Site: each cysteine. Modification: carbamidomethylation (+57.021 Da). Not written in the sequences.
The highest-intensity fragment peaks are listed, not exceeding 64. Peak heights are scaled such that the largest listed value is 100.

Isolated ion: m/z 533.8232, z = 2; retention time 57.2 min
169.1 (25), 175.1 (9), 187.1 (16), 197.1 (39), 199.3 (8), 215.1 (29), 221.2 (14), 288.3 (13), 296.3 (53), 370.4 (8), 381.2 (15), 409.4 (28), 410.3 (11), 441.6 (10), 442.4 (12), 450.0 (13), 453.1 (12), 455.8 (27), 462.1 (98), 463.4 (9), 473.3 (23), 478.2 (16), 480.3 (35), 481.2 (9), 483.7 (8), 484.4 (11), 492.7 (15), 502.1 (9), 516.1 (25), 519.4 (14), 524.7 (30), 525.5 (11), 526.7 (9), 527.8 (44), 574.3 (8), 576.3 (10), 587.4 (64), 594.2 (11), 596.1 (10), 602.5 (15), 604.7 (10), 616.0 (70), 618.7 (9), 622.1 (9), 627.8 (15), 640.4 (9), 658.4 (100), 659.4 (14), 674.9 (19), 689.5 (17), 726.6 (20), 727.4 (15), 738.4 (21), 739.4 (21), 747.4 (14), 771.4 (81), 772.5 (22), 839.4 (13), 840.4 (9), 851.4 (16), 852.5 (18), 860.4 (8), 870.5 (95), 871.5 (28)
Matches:
1. PVVLANGQIR	99%
Monoisotopic mass: 1065.6295 Da
Error: +2.2 ppm
Backbone bonds with an ion: 7 of 9
Protein match: IgGFc-binding protein (FCGBP, Q9Y6R7)
Peptide ends: one end was not made by the enzyme
Peak identities: 169.1 [a2]; 175.1 [y1]; 197.1 [b2]; 288.3 [y2]; 296.3 [b3]; 409.4 [b4]; 410.3 [b4 isotope]; 473.3 [y4]; 480.3 [b5]; 481.2 [b5 isotope]; 524.7 [parent-H2O++]; 587.4 [y5]; 658.4 [y6]; 659.4 [y6 isotope]; 771.4 [y7]; 772.5 [y7 isotope]; 870.5 [y8]; 871.5 [y8 isotope]

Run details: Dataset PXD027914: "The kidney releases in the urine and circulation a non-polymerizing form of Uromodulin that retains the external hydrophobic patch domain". The origin of the sample is Homo sapiens. Recorded for this sample: method: Orbitrap Fusion Lumos, trypsin digest, CID. The proteins were cleaved with trypsin. How were the ions fragmented? By CID. MS2 resolution: low (0.5 m/z tolerance).